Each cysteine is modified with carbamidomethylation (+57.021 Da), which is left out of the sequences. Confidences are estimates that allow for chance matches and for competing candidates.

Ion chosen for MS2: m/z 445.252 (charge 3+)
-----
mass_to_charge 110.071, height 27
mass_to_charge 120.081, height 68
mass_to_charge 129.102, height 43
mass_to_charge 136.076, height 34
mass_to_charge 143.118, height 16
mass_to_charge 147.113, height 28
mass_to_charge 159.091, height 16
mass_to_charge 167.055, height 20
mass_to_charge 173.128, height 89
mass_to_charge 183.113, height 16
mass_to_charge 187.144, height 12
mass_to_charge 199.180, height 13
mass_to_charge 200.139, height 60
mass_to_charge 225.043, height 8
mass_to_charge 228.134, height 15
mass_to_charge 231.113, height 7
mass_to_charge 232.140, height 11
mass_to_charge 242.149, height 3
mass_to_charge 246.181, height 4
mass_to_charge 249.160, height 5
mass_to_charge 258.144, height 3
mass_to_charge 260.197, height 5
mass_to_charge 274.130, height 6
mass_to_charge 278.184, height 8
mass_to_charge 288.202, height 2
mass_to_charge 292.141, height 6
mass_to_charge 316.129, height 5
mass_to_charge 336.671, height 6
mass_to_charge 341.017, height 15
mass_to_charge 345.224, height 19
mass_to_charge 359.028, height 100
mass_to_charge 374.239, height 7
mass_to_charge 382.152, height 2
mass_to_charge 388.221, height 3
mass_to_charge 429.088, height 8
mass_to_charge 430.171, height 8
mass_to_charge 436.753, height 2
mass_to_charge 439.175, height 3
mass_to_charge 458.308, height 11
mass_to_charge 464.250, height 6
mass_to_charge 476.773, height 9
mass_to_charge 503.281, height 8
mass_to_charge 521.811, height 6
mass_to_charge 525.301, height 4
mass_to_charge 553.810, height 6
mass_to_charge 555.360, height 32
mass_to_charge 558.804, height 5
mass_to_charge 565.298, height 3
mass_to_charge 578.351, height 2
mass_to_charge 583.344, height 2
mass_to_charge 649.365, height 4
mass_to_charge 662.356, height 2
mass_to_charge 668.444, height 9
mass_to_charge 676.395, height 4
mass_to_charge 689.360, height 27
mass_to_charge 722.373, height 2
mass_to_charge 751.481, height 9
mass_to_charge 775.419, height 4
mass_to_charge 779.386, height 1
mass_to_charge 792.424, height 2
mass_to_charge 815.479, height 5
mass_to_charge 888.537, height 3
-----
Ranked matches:
1. NLGPHM[Oxidation]LPLIGR (confidence 99%)
Mods: oxidation on M6 | Molecular formula: C59H100N18O15S | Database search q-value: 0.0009 | Neutral mass: 1332.734 Da | Residues the ladder does not order: N1-L2, G11-R12
Fragment assignments:
-----
mass_to_charge 110.071, height 27, ann imm(H)
mass_to_charge 120.081, height 68, ann none
mass_to_charge 129.102, height 43, ann none
mass_to_charge 136.076, height 34, ann none
mass_to_charge 143.118, height 16, ann none
mass_to_charge 147.113, height 28, ann none
mass_to_charge 159.091, height 16, ann none
mass_to_charge 167.055, height 20, ann none
mass_to_charge 173.128, height 89, ann none
mass_to_charge 183.113, height 16, ann none
mass_to_charge 187.144, height 12, ann none
mass_to_charge 199.180, height 13, ann none
mass_to_charge 200.139, height 60, ann a2
mass_to_charge 225.043, height 8, ann none
mass_to_charge 228.134, height 15, ann b2
mass_to_charge 231.113, height 7, ann none
mass_to_charge 232.140, height 11, ann y2
mass_to_charge 242.149, height 3, ann none
mass_to_charge 246.181, height 4, ann none
mass_to_charge 249.160, height 5, ann none
mass_to_charge 258.144, height 3, ann none
mass_to_charge 260.197, height 5, ann none
mass_to_charge 274.130, height 6, ann none
mass_to_charge 278.184, height 8, ann y5++
mass_to_charge 288.202, height 2, ann none
mass_to_charge 292.141, height 6, ann internal GPH
mass_to_charge 316.129, height 5, ann none
mass_to_charge 336.671, height 6, ann none
mass_to_charge 341.017, height 15, ann none
mass_to_charge 345.224, height 19, ann y3
mass_to_charge 359.028, height 100, ann none
mass_to_charge 374.239, height 7, ann none
mass_to_charge 382.152, height 2, ann internal PHM[Oxidation]
mass_to_charge 388.221, height 3, ann none
mass_to_charge 429.088, height 8, ann none
mass_to_charge 430.171, height 8, ann none
mass_to_charge 436.753, height 2, ann none
mass_to_charge 439.175, height 3, ann internal GPHM[Oxidation]
mass_to_charge 458.308, height 11, ann y4
mass_to_charge 464.250, height 6, ann none
mass_to_charge 476.773, height 9, ann y8++
mass_to_charge 503.281, height 8, ann none
mass_to_charge 521.811, height 6, ann y10-CH4SO++
mass_to_charge 525.301, height 4, ann y9++
mass_to_charge 553.810, height 6, ann y10++
mass_to_charge 555.360, height 32, ann y5
mass_to_charge 558.804, height 5, ann none
mass_to_charge 565.298, height 3, ann none
mass_to_charge 578.351, height 2, ann none
mass_to_charge 583.344, height 2, ann none
mass_to_charge 649.365, height 4, ann none
mass_to_charge 662.356, height 2, ann none
mass_to_charge 668.444, height 9, ann y6
mass_to_charge 676.395, height 4, ann none
mass_to_charge 689.360, height 27, ann none
mass_to_charge 722.373, height 2, ann none
mass_to_charge 751.481, height 9, ann y7-CH4SO
mass_to_charge 775.419, height 4, ann none
mass_to_charge 779.386, height 1, ann b7
mass_to_charge 792.424, height 2, ann none
mass_to_charge 815.479, height 5, ann y7
mass_to_charge 888.537, height 3, ann y8-CH4SO
-----

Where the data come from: Cleavage enzyme: trypsin. Source instrument: Q Exactive HF.